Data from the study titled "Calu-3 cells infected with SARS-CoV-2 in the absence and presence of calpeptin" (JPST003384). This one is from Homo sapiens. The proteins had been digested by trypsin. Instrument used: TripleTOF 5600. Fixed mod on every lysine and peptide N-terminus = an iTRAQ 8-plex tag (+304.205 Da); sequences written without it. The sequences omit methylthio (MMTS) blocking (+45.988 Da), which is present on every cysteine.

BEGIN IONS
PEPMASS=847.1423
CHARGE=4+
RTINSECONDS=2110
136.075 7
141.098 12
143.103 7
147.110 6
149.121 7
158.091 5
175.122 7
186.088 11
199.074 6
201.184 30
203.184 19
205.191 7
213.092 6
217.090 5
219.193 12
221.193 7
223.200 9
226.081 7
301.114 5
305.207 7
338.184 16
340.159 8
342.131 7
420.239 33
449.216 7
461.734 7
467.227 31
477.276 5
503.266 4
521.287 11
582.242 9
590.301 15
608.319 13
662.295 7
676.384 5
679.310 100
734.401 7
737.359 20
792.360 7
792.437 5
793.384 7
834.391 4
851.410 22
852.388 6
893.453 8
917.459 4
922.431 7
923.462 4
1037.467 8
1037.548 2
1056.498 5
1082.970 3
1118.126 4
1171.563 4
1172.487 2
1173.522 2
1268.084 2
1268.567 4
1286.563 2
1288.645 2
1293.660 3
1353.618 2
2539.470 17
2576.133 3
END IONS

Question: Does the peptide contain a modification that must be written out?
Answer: Modifications to report: none.

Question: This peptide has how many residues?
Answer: Residue count: 24.

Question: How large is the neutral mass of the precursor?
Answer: 3384.540 Da. Working: subtract the proton mass 1.00728 from the m/z, then multiply by 4.

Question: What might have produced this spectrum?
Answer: DTSENADGQSDENKDDYTIPDEYR
Match confidence: 0.99

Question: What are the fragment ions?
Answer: 136.075 [imm. Y], 158.091 [y1-NH3], 175.122 [y1], 186.088 [int(NA)], 301.114 [int(NAD)], 338.184 [y2], 340.159 [y5 2+], 342.131 [int(PDE)], 420.239 [b1], 449.216 [y3-H2O], 467.227 [y3], 521.287 [b2], 582.242 [y4], 590.301 [b3-H2O], 608.319 [b3], 679.310 [y5], 737.359 [b4], 834.391 [b5-NH3], 851.410 [b5], 893.453 [y7], 922.431 [b6], 1037.467 [b7], 1056.498 [y8], 1268.084 [y19 2+], 1268.567 [y10-H2O], 1286.563 [y10], 2576.133 [b18-H2O]

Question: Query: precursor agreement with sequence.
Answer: Compared with the calculated m/z (847.1405), the error amounts to +2.2 ppm.

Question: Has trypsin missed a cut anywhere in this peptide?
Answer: The chain stayed uncut after K14, which makes 1.

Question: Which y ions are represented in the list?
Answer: y1, y2, y3, y4, y5, y7, y8, y10 and y19.